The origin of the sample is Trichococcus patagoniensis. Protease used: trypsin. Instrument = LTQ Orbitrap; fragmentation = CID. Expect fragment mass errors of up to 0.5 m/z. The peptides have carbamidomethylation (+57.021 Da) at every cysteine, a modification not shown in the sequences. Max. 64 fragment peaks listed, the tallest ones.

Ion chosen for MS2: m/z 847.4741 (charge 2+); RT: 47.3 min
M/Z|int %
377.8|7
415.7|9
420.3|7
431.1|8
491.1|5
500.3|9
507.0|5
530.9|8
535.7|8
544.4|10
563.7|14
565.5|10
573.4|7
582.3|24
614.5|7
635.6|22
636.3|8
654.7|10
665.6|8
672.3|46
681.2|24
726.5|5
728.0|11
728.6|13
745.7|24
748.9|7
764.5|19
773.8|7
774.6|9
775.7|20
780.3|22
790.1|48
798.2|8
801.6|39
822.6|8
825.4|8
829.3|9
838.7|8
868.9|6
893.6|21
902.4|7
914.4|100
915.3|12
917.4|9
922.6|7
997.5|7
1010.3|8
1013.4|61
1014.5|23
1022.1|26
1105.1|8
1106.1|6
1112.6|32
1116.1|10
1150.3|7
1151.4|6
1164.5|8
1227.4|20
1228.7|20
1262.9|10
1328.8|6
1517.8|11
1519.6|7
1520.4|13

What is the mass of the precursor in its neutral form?
Computed: 1692.934 Da. Method: (m/z − 1.00728) × 2.

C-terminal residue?
Residue: arginine (R).

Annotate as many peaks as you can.
m/z 431.1: y3
m/z 544.4: y4
m/z 672.3: y5
m/z 801.6: y6
m/z 914.4: y7
m/z 1013.4: y8
m/z 1112.6: y9
m/z 1227.4: y10
m/z 614.5: y10(2+)
m/z 773.8: y13(2+)
m/z 582.3: b5
m/z 681.2: b6
m/z 780.3: b7
m/z 893.6: b8
m/z 1519.6: b13
m/z 915.3: y7 isotope
m/z 1014.5: y8 isotope

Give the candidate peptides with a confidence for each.
FGYVDVVIEQLKQR (0.99)

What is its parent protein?
Aldehyde-alcohol dehydrogenase (C8U37_1337, A0A2T5I843), residues 500 to 513.

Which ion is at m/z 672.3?
It is y5 at m/z 672.3: the last 5 residues (QLKQR), charge 1+.

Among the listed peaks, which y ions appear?
y3, y4, y5, y6, y7, y8, y9, y10 and y13.

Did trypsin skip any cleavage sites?
Yes: after K12 (1 in all).